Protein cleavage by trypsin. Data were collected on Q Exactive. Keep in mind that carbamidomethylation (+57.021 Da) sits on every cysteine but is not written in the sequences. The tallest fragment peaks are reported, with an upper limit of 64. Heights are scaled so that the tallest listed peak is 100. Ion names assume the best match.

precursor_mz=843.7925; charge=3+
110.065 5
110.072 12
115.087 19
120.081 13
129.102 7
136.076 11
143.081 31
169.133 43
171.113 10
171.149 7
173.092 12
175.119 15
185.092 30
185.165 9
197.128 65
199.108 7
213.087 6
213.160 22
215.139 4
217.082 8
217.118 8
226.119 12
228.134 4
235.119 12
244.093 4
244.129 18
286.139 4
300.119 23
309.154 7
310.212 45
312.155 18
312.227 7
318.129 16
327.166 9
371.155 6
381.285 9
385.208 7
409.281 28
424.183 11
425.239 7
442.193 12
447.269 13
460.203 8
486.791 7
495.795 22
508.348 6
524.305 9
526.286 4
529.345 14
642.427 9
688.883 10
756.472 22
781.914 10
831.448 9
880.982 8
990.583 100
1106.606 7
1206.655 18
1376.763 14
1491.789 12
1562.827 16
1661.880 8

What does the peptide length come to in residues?
Peptide length = 25 residues.

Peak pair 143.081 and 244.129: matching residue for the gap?
The distance between the peaks is 101.048, which fits the residue mass of threonine (T), 101.048.

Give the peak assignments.
y1 +R 175.119 | y5 529.345 | y6 +L 642.427 | y7 +N 756.472 | y8^2 +H 447.269 | y9 +P 990.583 | y9^2 495.795 | y11 +TD 1206.655 | y13 +GI 1376.763 | y13^2 688.883 | y14 +D 1491.789 | y15 +A 1562.827 | y15^2 781.914 | y16 +V 1661.880 | y16^2 831.448 | y17^2 +V 880.982 | b2 +AA 143.081 | b3 +T 244.129 | b5 +TD 460.203 | b3-H2O 226.119 | b4-H2O 327.166 | b5-H2O 442.193 | a2 115.087 | internal PV-CO 169.133 | internal VA 171.113 | internal AT 173.092 | internal DP-CO 185.092 | internal VI-CO 185.165 | internal PV 197.128 | internal DP 213.087 | internal VI 213.160 | internal IT 215.139 | internal TD 217.082 | internal NL 228.134 | internal PH 235.119 | internal ADG 244.093 | internal VAD 286.139 | internal TTD-H2O 300.119 | internal PVI 310.212 | internal DPV 312.155 | internal VIV 312.227 | internal TTD 318.129 | internal VVAD 385.208 | internal PVIV 409.281 | internal DPVI 425.239 | internal PVIVV 508.348 | Imm-H 110.072

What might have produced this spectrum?
#1 AATTDPVIVVADGITDPHNLGAIIR (prob. 0.99)

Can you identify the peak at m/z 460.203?
The signal at m/z 460.203 is annotated b5: the first 5 residues (AATTD), charge 1+.

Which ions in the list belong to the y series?
y1, y5, y6, y7, y8, y9, y11, y13, y14, y15, y16 and y17.

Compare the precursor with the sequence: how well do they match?
Calculated m/z: 843.7939; error: -1.7 ppm.

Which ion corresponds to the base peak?
What appears at m/z 990.583 is y9, namely the last 9 residues (PHNLGAIIR), charge 1+.